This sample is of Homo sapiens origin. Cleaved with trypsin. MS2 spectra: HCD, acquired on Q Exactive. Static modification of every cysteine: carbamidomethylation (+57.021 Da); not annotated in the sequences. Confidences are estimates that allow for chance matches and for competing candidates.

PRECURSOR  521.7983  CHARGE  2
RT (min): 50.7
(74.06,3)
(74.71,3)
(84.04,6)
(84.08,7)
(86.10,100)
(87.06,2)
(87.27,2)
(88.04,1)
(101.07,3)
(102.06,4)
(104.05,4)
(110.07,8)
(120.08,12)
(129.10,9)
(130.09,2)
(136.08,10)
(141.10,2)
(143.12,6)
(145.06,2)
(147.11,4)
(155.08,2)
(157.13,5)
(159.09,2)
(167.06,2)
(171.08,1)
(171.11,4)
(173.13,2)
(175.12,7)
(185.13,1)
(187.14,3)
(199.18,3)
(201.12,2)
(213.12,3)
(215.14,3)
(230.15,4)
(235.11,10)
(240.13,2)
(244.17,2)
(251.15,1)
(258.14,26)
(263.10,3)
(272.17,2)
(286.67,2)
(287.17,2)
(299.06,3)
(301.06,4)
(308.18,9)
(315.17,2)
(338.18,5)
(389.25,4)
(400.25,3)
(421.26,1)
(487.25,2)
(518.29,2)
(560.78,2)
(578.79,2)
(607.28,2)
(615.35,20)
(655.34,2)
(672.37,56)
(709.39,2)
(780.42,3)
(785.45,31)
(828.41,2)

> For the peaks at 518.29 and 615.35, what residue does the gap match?
A difference of 97.06 is observed; it matches proline (P), residue mass 97.05.

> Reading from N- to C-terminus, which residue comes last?
Arginine [R].

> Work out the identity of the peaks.
y1 +R: 175.12
y3 +TL: 389.25
y4 +E: 518.29
y5 +P: 615.35
y5++: 308.18
y6 +G: 672.37
y7 +L: 785.45
b2 +SG: 145.06
b3 +I: 258.14
y6-NH3: 655.34
b3-H2O: 240.13
a3: 230.15
internal GI-CO: 143.12
internal GP: 155.08
internal GI: 171.11
internal TL-CO: 187.14
internal TL: 215.14
immonium T: 74.06
immonium E-H2O: 84.04
immonium L/I: 86.10
immonium E: 102.06

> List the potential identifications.
SGILGPETLR (99%)

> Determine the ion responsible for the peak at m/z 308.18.
m/z 308.18 corresponds to y5++, i.e. the last 5 residues (PETLR), charge 2+.

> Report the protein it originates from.
Epiplakin (EPPK1, P58107), residues 2725 to 2734.